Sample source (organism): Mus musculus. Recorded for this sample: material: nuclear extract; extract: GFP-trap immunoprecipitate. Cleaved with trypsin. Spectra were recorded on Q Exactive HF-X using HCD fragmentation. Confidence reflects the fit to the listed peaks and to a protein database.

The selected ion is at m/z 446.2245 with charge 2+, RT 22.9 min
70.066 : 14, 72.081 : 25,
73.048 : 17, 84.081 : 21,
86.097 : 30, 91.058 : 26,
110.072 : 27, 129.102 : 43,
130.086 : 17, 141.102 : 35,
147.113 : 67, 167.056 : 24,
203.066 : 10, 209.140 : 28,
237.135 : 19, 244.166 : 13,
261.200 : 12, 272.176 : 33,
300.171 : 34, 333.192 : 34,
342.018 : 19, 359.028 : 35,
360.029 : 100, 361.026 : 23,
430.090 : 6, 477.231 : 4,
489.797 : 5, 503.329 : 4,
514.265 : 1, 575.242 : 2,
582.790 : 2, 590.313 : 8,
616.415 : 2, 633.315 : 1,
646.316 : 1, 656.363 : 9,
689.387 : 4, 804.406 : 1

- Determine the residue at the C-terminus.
  Lysine, K.

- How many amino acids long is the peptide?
  8 residues in total.

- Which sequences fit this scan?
  SDVLQDSK [99%]

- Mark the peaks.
  72.081 imm(V), 84.081 imm(K-17), 86.097 imm(L/I), 129.102 y1-18, 130.086 y1-17, 147.113 y1, 203.066 b2, 477.231 y4, 590.313 y5, 689.387 y6, 804.406 y7

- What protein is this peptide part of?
  Mediator of RNA polymerase II transcription subunit 17 (Med17, Q8VCD5), residues 605 to 612.